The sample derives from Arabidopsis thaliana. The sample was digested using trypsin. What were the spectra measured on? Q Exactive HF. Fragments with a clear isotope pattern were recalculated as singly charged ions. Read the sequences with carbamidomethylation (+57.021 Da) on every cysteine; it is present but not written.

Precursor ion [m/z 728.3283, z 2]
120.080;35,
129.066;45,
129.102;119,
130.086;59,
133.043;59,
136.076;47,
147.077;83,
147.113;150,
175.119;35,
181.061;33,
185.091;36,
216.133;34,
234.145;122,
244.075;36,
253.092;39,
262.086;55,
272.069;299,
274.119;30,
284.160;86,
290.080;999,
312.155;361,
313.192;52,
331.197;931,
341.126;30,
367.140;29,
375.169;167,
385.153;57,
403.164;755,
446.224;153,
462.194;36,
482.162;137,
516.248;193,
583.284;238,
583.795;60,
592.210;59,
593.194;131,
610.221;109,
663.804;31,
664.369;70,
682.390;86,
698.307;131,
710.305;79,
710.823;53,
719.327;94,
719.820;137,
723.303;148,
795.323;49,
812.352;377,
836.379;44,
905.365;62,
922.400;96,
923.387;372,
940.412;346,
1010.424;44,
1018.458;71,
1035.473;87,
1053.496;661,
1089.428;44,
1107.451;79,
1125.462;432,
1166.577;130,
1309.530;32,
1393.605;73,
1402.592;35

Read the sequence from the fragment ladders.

Precursor m/z 728.3283 at 2+ works out to 1454.642 Da neutral mass.

Series: y; read from: C-terminus; start: water plus a proton (19.018):
y1 147.113: +128.095 = K
y2 234.145: +87.032 = S
y3 331.197: +97.052 = P
y4 446.224: +115.027 = D
y5 583.284: +137.060 = H
y6 698.307: +115.023 = D
y7 812.352: +114.045 = N
y8 940.412: +128.060 = Q
y9 1053.496: +113.084 = L/I
y10 1166.577: +113.081 = L/I
From the last y ion to the whole peptide (MH+): 289.07 = a gap that could be C(+57.02) + E

b-ion ladder, read starting at the N-terminus, from a single proton (1.007):
b2 290.080: +289.073 = a gap that could be C(+57.02) + E
b3 403.164: +113.084 = L/I
b4 516.248: +113.084 = L/I
b(n) 1125.462: +609.214 = residues not identified by this step
Last b -> MH+ - H2O (whole peptide): 312.18 = residues not identified by this step

From these steps alone: [289.073 Da]LLQNDHDPSK. Mass does not tell L from I, so L stands for either.

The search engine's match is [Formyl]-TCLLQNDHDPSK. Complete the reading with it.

- [Formyl]-TC[Carbamidomethyl]: calculated 289.073, observed 289.073
Calculated mass 1454.646 Da; observed 1454.642 Da.

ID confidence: probable
Close rivals: T[Formyl]CLLQNDHDPSK (outside chance)
Fragment annotation under the best match: 147.113 is y1; 234.145 is y2; 331.197 is y3; 446.224 is y4; 583.284 is y5; 698.307 is y6; 812.352 is y7; 940.412 is y8; 1053.496 is y9; 1166.577 is y10; 583.795 is y10++; 663.804 is y11++; 290.080 is b2; 403.164 is b3; 516.248 is b4; 1125.462 is b9; 129.102 is y1-H2O; 130.086 is y1-NH3; 216.133 is y2-H2O; 795.323 is y7-NH3; 922.400 is y8-H2O; 923.387 is y8-NH3; 462.194 is y8-NH3++; 272.069 is b2-H2O; 385.153 is b3-H2O; 1107.451 is b9-H2O; 262.086 is a2; 375.169 is a3; 719.327 is parent-H2O++; 719.820 is parent-NH3++; 185.091 is int(PS); 253.092 is int(DH); 482.162 is int(NDHD); 133.043 is imm. C(cam)